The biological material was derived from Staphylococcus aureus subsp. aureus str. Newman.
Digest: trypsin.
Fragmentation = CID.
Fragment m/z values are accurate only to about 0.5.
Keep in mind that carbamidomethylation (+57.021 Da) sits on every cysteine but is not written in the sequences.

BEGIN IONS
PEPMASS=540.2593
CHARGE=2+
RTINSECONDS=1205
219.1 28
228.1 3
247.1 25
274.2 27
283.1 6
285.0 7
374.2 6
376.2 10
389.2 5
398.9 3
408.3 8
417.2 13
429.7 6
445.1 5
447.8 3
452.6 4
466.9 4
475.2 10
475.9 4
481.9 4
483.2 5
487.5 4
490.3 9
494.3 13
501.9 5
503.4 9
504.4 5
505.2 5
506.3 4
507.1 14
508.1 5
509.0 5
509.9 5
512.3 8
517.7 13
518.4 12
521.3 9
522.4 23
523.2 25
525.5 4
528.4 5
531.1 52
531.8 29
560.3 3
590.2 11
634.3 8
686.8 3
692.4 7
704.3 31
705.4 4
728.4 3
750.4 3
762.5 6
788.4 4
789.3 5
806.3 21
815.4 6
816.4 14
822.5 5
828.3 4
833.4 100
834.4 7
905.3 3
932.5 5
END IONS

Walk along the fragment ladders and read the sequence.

Precursor at m/z 540.2593 and 2+, hence neutral mass 1078.504 Da.

Stepping through the y ions from the C-terminus, beginning from water plus a proton (19.018):
y2 274.2: +255.2 = a gap that fits R + V (order open)
y3 389.2: +115.0 = D
y5 590.2: +201.0 = a gap that fits N + S (order open)
y6 704.3: +114.1 = N
y7 833.4: +129.1 = E
y8 932.5: +99.1 = V
Gap from the last y ion to MH+: 147.0 = F

The b series goes from the N-terminus, and its starting value is a proton (1.007):
b2 247.1: +246.1 = a gap that fits D + M, or F + V, or M(+15.99) + V (order open)
b3 376.2: +129.1 = E
b4 490.3: +114.1 = N
b ion 806.3: +316.0 = a gap that fits C(+57.02) + R (order open)
b ion 905.3: +99.0 = V
What remains between the final b ion and the whole peptide (MH+, less water)? 156.2 = R

From these steps alone: FVEN[201.0 Da]DVR.

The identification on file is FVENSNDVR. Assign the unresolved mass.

201.0: SN, 201.075 by calculation
Peptide mass: 1078.504 Da (calculated).

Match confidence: near certain
Interpreted peaks: 833.4 = y7, 531.1 = precursor-H2O^2, 704.3 = y6, 219.1 = a2, 274.2 = y2, 247.1 = b2, 806.3 = b7, 816.4 = y7-NH3, 417.2 = y7^2, 590.2 = y5, 376.2 = b3, 490.3 = b4, 408.3 = y7-H2O^2, 834.4 = y7 M+1, 815.4 = y7-H2O, 389.2 = y3, 932.5 = y8, 789.3 = b7-NH3, 705.4 = y6 M+1, 560.3 = b5-NH3, 905.3 = b8